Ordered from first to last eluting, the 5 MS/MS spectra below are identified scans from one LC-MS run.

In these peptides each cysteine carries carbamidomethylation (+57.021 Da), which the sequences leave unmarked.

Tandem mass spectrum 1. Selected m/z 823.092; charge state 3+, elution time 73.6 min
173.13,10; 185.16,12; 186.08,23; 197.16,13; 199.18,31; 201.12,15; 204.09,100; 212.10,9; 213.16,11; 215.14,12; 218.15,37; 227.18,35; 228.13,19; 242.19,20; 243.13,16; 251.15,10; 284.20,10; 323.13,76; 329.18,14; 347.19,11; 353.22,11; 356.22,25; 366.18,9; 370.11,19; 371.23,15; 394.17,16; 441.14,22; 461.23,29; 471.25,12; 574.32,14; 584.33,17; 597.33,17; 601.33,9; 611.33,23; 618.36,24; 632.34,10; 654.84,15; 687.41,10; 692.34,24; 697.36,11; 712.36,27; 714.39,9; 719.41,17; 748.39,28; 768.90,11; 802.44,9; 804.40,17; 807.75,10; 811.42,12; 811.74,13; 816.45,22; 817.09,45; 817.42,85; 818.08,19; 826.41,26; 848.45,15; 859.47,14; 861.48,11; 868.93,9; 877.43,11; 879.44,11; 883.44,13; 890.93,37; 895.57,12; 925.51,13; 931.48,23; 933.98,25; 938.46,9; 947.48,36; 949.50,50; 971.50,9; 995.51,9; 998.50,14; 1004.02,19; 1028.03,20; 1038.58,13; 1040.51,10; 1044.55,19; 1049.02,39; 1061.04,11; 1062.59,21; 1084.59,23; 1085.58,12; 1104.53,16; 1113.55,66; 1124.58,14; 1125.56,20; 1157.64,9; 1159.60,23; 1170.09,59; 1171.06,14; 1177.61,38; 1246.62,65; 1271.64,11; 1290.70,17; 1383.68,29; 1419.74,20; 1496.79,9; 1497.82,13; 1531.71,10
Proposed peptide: KLETELQT(fo)LHSDLDELLNEAK
Confidence: very likely
Ions assigned: 218.15 is y2, 347.19 is y3, 461.23 is y4, 574.32 is y5, 687.41 is y6, 816.45 is y7, 931.48 is y8, 1044.55 is y9, 1159.60 is y10, 1246.62 is y11, 1383.68 is y12, 692.34 is y12^2, 877.43 is y15^2, 933.98 is y16^2, 998.50 is y17^2, 1049.02 is y18^2, 1113.55 is y19^2, 1170.09 is y20^2, 242.19 is b2, 371.23 is b3, 601.33 is b5, 971.50 is b8, 1084.59 is b9, 611.33 is b10^2, 654.84 is b11^2, 712.36 is b12^2, 768.90 is b13^2, 826.41 is b14^2, 890.93 is b15^2, 947.48 is b16^2, 1004.02 is b17^2, 1061.04 is b18^2, 1125.56 is b19^2, 201.12 is y2-17, 329.18 is y3-18, 804.40 is y14-18^2, 868.93 is y15-17^2, 1040.51 is y18-17^2, 1104.53 is y19-18^2, 353.22 is b3-18, 995.51 is b17-17^2, 817.09 is precursor-18^3, 817.42 is precursor-17^3, 199.18 is int LL-28, 215.14 is int LE-28, 227.18 is int LL, 228.13 is int LN, 243.13 is int LE, 251.15 is int LH, 356.22 is int ELL, 471.25 is int LDEL

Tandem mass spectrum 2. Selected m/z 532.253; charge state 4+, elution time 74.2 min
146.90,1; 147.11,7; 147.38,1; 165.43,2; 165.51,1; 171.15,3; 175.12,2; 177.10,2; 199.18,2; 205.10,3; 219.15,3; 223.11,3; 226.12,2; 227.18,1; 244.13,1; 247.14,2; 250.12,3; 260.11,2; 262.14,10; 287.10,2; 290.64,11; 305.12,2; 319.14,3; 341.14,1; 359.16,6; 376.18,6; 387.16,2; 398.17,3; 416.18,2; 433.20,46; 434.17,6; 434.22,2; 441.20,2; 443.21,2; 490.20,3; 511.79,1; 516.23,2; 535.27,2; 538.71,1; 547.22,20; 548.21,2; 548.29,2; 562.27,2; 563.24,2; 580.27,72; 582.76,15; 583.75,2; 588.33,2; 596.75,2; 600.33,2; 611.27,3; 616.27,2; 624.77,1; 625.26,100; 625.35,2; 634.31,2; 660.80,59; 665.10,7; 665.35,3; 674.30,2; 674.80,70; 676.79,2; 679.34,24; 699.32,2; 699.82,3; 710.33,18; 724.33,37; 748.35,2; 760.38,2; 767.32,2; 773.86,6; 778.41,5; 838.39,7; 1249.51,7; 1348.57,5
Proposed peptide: GMALNLEPDNVGVVVFGNDK, carrying a calcium ion in place of two protons (+37.947 Da) at an undetermined site
Confidence: very likely
Ions assigned: 147.11 is y1, 262.14 is y2, 376.18 is y3, 433.20 is y4, 580.27 is y5, 290.64 is y5^2, 679.34 is y6, 778.41 is y7, 260.11 is b3, 1249.51 is b12, 244.13 is y2-18, 359.16 is y3-17, 416.18 is y4-17, 563.24 is y5-17, 287.10 is int GND, 319.14 is int FGN, 434.17 is int FGND

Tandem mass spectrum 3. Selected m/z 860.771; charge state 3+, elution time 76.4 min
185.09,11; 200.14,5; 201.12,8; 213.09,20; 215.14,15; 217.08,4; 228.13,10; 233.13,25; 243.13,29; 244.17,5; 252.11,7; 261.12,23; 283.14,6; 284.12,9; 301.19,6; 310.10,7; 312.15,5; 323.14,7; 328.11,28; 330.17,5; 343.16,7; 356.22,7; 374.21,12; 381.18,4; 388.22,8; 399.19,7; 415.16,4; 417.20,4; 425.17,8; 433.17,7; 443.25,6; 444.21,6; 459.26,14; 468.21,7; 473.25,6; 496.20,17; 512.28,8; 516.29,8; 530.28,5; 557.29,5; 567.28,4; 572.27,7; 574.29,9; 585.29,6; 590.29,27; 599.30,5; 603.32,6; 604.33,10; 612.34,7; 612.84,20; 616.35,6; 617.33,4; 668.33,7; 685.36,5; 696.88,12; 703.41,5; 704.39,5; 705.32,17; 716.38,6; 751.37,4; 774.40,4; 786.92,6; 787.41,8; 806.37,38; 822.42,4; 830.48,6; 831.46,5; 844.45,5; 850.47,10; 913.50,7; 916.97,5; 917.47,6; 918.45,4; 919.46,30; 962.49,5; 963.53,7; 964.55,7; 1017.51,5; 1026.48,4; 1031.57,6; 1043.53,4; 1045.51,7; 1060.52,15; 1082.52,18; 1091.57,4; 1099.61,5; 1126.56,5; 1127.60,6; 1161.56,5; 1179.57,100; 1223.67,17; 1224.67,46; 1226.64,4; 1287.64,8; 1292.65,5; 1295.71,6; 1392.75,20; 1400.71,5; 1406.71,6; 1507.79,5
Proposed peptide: IELSSSVQTDINLPYLTMDASGPK via the M+1 peak
Confidence: near certain
Ions assigned: 244.17 is y2, 301.19 is y3, 388.22 is y4, 459.26 is y5, 574.29 is y6, 705.32 is y7, 806.37 is y8, 919.46 is y9, 1082.52 is y10, 1179.57 is y11, 590.29 is y11^2, 1292.65 is y12, 1406.71 is y13, 243.13 is b2, 356.22 is b3, 443.25 is b4, 530.28 is b5, 617.33 is b6, 716.38 is b7, 844.45 is b8, 1060.52 is b10, 1287.64 is b12, 1400.71 is b13, 1161.56 is y11-18, 512.28 is b5-18, 599.30 is b6-18, 215.14 is a2, 312.15 is int ELS-18, 330.17 is int ELS, 343.16 is int DIN, 374.21 is int LPY, 417.20 is int ELSS

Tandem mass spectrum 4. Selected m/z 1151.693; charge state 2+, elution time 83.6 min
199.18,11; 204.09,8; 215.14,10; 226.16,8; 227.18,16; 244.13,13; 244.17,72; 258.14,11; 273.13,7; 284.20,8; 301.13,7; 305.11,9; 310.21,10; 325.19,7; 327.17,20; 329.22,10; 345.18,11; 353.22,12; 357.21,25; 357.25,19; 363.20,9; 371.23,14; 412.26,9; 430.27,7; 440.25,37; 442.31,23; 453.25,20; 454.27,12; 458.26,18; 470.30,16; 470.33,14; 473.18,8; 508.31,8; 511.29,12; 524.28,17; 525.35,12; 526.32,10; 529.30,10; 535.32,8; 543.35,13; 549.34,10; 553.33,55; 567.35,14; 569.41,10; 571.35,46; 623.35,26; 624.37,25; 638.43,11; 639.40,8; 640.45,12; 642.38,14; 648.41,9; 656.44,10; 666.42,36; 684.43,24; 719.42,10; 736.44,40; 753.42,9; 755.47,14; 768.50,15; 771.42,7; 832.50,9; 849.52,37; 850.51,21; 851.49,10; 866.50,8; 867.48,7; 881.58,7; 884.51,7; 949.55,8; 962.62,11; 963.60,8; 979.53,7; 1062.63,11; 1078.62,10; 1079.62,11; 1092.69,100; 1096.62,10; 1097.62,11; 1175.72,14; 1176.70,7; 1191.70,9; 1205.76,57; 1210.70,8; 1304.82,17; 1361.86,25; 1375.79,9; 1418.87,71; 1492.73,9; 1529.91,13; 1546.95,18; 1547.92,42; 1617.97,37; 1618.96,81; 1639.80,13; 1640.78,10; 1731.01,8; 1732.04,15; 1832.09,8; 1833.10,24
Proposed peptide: LLSGVTIAQ(deam)GGVLPNIQAVLLPK
Confidence: near certain
Ions assigned: 244.17 is y2, 357.25 is y3, 470.33 is y4, 569.41 is y5, 640.45 is y6, 768.50 is y7, 881.58 is y8, 1092.69 is y10, 1205.76 is y11, 1304.82 is y12, 1361.86 is y13, 1418.87 is y14, 1547.92 is y15, 1618.96 is y16, 1732.04 is y17, 1833.10 is y18, 227.18 is b2, 371.23 is b4, 470.30 is b5, 571.35 is b6, 684.43 is b7, 755.47 is b8, 884.51 is b9, 1097.62 is b12, 1210.70 is b13, 226.16 is y2-18, 353.22 is b4-18, 553.33 is b6-18, 666.42 is b7-18, 866.50 is b9-18, 867.48 is b9-17, 1079.62 is b12-18, 199.18 is a2, 543.35 is a6, 656.44 is a7, 215.14 is int TI, 244.13 is int SGV, 258.14 is int LSG, 284.20 is int AVL, 310.21 is int VLP, 325.19 is int LPN, 345.18 is int SGVT, 357.21 is int LSGV, 412.26 is int IQAV, 453.25 is int PNIQ, 524.28 is int PNIQA, 623.35 is int PNIQAV

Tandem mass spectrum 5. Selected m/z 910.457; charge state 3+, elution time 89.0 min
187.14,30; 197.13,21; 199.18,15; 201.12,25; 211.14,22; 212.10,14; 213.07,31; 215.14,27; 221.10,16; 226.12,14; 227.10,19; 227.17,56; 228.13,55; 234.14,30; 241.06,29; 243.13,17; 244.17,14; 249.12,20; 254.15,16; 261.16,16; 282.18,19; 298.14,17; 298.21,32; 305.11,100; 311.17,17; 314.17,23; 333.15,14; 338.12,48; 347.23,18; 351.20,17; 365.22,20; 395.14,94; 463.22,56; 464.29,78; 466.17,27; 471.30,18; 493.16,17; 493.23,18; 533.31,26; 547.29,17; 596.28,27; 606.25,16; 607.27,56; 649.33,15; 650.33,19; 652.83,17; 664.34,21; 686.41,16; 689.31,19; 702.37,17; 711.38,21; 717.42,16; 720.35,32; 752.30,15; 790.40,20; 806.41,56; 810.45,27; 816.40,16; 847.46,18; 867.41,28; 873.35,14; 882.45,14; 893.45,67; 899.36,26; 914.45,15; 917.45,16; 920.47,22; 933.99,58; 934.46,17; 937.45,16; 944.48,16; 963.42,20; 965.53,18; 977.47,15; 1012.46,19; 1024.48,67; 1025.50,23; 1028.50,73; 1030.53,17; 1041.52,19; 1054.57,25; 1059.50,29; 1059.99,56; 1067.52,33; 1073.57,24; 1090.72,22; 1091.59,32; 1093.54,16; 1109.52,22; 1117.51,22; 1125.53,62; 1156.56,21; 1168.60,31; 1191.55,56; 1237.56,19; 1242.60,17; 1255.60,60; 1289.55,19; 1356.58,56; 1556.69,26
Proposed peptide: IPAPSYGDLNYLVSLTMSGVTTCLR via the M+1 peak
Confidence: very likely
Ions assigned: 650.33 is y5, 806.41 is y7, 893.45 is y8, 1024.48 is y9, 1125.53 is y10, 816.40 is y22^3, 211.14 is b2, 282.18 is b3, 914.45 is b9, 1028.50 is b10, 1191.55 is b11, 1041.52 is y19-18^2

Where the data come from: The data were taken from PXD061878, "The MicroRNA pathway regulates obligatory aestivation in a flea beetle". Sample organism: Psylliodes chrysocephalus. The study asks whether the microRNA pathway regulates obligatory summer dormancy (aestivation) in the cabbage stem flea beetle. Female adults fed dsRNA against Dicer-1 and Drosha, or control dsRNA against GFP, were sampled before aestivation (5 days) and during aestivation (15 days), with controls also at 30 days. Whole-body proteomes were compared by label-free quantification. The digesting enzyme was trypsin. For these measurements the instrument was Q Exactive and fragmentation was done by HCD.